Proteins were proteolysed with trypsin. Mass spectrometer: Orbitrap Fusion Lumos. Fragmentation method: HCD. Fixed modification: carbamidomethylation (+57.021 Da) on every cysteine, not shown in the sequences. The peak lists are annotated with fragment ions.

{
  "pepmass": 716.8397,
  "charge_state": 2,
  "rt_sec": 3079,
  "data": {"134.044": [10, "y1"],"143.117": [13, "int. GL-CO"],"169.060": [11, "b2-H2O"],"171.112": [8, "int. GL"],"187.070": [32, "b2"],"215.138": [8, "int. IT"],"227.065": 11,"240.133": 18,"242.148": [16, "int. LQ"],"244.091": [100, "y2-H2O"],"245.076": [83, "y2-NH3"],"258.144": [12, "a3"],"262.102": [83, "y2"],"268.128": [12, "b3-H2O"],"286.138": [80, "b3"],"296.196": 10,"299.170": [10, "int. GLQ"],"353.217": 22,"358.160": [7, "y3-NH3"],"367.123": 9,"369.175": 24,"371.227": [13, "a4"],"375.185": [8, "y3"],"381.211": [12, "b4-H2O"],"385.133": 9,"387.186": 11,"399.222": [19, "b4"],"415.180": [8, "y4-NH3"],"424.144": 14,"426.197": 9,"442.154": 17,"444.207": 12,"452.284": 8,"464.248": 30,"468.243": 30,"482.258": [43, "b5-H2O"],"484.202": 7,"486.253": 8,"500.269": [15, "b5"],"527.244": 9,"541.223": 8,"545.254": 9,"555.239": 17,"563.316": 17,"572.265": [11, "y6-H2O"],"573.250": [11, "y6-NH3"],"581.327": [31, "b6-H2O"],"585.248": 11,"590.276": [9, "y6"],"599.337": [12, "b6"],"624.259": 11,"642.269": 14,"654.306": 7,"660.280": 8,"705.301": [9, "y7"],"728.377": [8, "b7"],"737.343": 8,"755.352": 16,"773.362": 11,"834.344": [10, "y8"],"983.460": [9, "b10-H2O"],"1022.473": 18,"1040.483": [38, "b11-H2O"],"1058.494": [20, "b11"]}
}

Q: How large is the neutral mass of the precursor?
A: 1431.665 Da, i.e. (m/z − 1.00728) × 2.

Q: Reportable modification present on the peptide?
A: Negative.

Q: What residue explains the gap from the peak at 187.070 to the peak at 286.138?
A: The gap amounts to 99.068; the matching residue is valine (V) at residue mass 99.068.

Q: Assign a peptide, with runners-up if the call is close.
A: EGVITVEDGTGLQD (confidence 0.99)

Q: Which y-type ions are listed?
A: y1, y2, y3, y6, y7 and y8.

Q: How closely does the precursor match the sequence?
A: Error -5.6 ppm vs. calculated m/z 716.8437.